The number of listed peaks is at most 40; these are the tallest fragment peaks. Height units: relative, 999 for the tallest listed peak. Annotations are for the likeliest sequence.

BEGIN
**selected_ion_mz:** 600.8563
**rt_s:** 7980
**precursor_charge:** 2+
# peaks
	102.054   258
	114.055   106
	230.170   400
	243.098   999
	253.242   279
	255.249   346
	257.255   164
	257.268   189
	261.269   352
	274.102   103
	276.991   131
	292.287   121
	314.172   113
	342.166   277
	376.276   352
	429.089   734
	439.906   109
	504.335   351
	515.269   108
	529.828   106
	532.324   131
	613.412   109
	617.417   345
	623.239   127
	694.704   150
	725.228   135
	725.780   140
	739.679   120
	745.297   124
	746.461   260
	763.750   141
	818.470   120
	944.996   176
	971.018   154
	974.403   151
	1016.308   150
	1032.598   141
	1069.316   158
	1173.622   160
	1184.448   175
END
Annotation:
m/z 376.276: y1 +K[TMT6plex]
m/z 504.335: y2 +Q
m/z 617.417: y3 +L
m/z 746.461: y4 +E
m/z 114.055: b1 +[Acetyl]-A
m/z 243.098: b2 +E
m/z 342.166: b3 +V
m/z 314.172: a3
m/z 102.054: imm. E
m/z 230.170: whole tag
Candidates:
#1 [Acetyl]-AEVIELQK[TMT6plex] (near certain)
Modified residues: acetylation on the N-terminus and a TMT 6/10/11-plex tag on K8 | Formula: C51[13C]4H94N11[15N]O17 | Calculated mass: 1199.6964 Da | Precursor mass error: +1.3 ppm | Matched intensity: 39% | Bond coverage: 7 of 7

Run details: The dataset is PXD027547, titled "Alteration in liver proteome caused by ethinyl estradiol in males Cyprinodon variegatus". The sample was obtained from Cyprinodon variegatus. Recorded for this sample: run type: fraction series; material: liver; sex: male; TMT mix: 5 ethinyl estradiol 100 ng/L pools and 5 solvent control (DMSO) pools; time: 7 days exposure. Peptides were generated by digestion with trypsin. Instrument | LTQ Orbitrap Elite.